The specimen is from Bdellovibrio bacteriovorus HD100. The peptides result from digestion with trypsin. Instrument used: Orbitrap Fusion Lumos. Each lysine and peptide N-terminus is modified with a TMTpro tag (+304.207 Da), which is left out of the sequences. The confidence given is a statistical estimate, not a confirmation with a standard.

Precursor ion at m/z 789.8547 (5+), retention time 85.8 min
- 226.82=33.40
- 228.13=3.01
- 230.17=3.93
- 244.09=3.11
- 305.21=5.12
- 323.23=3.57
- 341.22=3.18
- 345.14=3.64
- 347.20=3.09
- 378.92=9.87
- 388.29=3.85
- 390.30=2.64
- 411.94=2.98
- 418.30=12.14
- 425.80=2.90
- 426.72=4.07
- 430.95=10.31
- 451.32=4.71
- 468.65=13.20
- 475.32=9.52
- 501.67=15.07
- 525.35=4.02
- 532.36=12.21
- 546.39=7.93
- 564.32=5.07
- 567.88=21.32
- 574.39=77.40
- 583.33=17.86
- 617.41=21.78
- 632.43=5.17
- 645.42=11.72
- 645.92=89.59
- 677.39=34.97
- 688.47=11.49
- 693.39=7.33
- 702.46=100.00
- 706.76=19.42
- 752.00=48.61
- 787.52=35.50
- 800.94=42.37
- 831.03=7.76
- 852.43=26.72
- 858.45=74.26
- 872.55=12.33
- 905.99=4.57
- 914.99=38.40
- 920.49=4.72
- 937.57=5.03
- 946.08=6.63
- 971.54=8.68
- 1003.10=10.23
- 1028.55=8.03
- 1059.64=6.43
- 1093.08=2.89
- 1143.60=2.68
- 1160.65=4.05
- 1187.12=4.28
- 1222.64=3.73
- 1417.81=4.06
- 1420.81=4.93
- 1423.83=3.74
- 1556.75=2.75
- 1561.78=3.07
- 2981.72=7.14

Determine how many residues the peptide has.
The peptide has 30 residues.

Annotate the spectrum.
b8++ 702.46
b7++ 645.92
b9++ 752.00
y13++ 800.94
b10++ 787.52
y8 852.43
b6++ 617.41
b5++ 567.88
y5 583.33
b12-H2O++ 872.55
b4++ 532.36
b1 418.30
b14++ 1003.10
b11++ 831.03
y10++ 693.39
b13++ 946.08
b15++ 1059.64
intact tag 305.21
b13-NH3++ 937.57
y15-NH3++ 905.99
y8++ 426.72
TEN internal 345.14
NLI internal 341.22
EN internal 244.09
y3 347.20
NL internal 228.13
b2++ 425.80
a1 390.30

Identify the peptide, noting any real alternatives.
LKVNAVGLVASTENLINGSATKPGDVHTAR (90%)

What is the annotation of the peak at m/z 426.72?
The ion y8++ accounts for m/z 426.72: the last 8 residues (PGDVHTAR), charge 2+.